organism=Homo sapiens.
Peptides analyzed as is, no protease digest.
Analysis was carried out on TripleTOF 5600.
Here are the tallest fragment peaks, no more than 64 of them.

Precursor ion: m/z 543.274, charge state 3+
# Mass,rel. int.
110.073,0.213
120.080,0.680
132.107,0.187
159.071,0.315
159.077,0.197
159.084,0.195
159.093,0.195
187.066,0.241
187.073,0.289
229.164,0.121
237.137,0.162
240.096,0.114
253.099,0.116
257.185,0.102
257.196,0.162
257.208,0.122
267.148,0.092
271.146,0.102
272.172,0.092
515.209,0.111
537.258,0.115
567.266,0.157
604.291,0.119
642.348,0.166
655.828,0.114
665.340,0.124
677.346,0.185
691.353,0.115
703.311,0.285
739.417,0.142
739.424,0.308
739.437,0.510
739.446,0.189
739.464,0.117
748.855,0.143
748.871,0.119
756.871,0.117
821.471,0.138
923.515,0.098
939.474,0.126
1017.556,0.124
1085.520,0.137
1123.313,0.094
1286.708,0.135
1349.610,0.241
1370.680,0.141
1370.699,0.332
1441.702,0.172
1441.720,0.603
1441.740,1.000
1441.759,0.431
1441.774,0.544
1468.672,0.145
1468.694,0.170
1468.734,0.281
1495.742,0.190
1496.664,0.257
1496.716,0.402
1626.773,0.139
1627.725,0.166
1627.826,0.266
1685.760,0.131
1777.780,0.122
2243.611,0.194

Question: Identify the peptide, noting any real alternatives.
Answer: {"DAASQRMEPRAPWI": "99%"}

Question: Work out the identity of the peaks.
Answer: y1 (132.107) | a2 (159.077) | Imm-W (159.093) | b2 (187.073) | b3-H2O (240.096) | p-H2O 3+ (537.258) | y5 (642.348) | b12 2+ (655.828) | y11-NH3 2+ (677.346) | y6 (739.424) | b13 2+ (748.855) | y13 2+ (756.871) | y11 (1370.699) | y12 (1441.740) | a13 (1468.694) | y13-NH3 (1495.742) | b13 (1496.716)

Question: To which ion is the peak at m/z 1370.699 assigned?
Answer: The peak at m/z 1370.699 is y11: the last 11 residues (SQRMEPRAPWI), charge 1+.

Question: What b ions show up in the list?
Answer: b2, b12 and b13.

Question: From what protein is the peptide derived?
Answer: HLA class I histocompatibility antigen, A alpha chain (HLA-A, P04439), residues 63 to 76.